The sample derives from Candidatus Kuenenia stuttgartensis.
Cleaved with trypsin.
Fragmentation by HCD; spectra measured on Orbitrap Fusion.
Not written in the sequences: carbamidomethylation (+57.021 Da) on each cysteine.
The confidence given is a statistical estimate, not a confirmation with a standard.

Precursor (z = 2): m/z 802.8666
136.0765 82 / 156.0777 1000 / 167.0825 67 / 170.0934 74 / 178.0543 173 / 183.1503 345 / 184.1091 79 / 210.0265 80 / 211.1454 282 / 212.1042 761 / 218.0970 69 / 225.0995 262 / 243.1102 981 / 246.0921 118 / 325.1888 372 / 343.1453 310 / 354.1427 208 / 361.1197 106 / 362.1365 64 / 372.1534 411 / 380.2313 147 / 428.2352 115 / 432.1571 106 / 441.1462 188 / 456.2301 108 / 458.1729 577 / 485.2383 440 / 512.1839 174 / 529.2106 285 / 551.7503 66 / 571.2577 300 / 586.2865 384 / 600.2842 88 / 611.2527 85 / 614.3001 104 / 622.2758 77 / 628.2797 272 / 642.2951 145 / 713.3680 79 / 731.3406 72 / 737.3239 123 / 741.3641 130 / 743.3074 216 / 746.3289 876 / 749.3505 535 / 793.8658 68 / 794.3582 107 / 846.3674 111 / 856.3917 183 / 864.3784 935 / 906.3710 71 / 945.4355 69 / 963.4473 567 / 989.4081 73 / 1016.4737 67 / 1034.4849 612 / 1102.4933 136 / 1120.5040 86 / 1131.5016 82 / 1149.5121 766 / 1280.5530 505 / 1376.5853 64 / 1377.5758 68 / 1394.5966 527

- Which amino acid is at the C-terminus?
  Histidine (H).

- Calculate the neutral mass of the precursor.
  1603.719 Da, which is the difference m/z − 1.00728 multiplied by 2.

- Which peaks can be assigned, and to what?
  156.0777 y1; 243.1102 y2; 372.1534 y3; 485.2383 y4; 586.2865 y5; 749.3505 y6; 864.3784 y7; 963.4473 y8; 1034.4849 y9; 1149.5121 y10; 1280.5530 y11; 1394.5966 y12; 746.3289 y13^2; 211.1454 b2; 325.1888 b3; 456.2301 b4; 571.2577 b5; 642.2951 b6; 741.3641 b7; 856.3917 b8; 1120.5040 b10; 225.0995 y2-H2O; 354.1427 y3-H2O; 731.3406 y6-H2O; 846.3674 y7-H2O; 945.4355 y8-H2O; 1016.4737 y9-H2O; 1131.5016 y10-H2O; 1376.5853 y12-H2O; 1377.5758 y12-NH3; 737.3239 y13-H2O^2; 1102.4933 b10-H2O; 183.1503 a2; 428.2352 a4; 614.3001 a6; 713.3680 a7; 793.8658 precursor-H2O^2; 794.3582 precursor-NH3^2; 184.1091 int. PN-CO; 212.1042 int. PN; 218.0970 int. NM-CO; 246.0921 int. NM; 343.1453 int. PNM; 361.1197 int. NMD; 432.1571 int. NMDA; 458.1729 int. PNMD; 529.2106 int. PNMDA; 628.2797 int. PNMDAV; 136.0765 Y immonium

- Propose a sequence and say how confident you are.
  LPNMDAVDYTLESH - high, 99%